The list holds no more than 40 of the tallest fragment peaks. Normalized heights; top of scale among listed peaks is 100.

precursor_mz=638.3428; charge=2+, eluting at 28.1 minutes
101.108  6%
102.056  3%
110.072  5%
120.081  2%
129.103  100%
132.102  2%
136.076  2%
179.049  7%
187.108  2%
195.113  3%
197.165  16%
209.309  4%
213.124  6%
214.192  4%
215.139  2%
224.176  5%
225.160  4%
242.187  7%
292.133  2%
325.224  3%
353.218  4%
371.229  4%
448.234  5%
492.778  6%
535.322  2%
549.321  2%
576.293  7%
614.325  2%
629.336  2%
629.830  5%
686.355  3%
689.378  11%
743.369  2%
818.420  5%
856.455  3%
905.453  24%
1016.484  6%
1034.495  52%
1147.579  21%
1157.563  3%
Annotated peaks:
179.049  y(1)
292.133  y(2)
448.234  y(3)
576.293  y(4)
689.378  y(5)
818.420  y(6)
905.453  y(7)
1034.495  y(8)
1147.579  y(9)
242.187  b(2)
371.229  b(3)
492.778  b(8)^2
549.321  b(9)^2
1016.484  y(8)-H2O
224.176  b(2)-H2O
225.160  b(2)-NH3
353.218  b(3)-H2O
101.108  a(1)
214.192  a(2)
629.336  precursor-H2O^2
629.830  precursor-NH3^2
102.056  immonium E
Rank 1: KIESELQRIC[Carbamidomethyl]
P(correct): 99%
PTMs: carbamidomethylation on C10 | Formula: C53H94N16O18S | Calculated monoisotopic mass: 1274.6653 Da | Share of listed intensity explained: 54% | Bond coverage: 9 of 9 | Measured neutral mass: 1274.671 Da | Residues whose order the peaks leave open: none

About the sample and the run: Origin (species): Macrostomum lignano. Experimental condition: strain: DV1; material: tail tissue; extract: deglycosylated. Cleaved with Lys-N. Instrument: Q Exactive; fragmentation: HCD.